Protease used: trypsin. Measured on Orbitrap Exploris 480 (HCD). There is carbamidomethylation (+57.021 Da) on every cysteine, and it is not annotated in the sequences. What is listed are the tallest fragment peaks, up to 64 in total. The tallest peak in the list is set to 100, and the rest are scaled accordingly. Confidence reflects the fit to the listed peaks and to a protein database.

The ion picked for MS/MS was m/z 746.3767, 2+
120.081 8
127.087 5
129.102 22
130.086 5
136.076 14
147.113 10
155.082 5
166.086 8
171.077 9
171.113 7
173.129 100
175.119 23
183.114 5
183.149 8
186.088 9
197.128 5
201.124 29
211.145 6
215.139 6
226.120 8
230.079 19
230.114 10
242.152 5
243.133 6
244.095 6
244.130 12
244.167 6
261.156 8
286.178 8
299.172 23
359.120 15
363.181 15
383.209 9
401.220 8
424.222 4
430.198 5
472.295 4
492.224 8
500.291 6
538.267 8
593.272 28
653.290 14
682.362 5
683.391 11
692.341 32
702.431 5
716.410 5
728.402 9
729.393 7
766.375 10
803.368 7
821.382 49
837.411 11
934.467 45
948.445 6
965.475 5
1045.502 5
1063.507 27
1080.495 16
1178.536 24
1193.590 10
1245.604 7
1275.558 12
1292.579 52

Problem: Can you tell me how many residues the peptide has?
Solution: Peptide length = 13 residues.

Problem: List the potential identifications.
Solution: {"LGQLDQAIDNYNK": "almost certain"}

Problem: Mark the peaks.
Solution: 299.17 [b3]; 129.10 [y1-H2O]; 1080.50 [y9]; 653.29 [y5]; 136.08 [immonium Y]; 244.13 [y2-NH3]; 837.41 [y7]; 1193.59 [y10]; 766.38 [y6]; 147.11 [y1]; 261.16 [y2]; 538.27 [y4]; 171.11 [b2]; 948.45 [y8-NH3]; 965.48 [y8]; 130.09 [y1-NH3]; 424.22 [y3]
Looks chimeric with: TVNDELEVTEGMR [z=2] - 175.12 [y1]; 201.12 [b2]; 363.18 [y3]; 492.22 [y4]; 593.27 [y5]; 692.34 [y6]; 821.38 [y7]; 934.47 [y8]; 1063.51 [y9]; 1178.54 [y10]; 1292.58 [y11]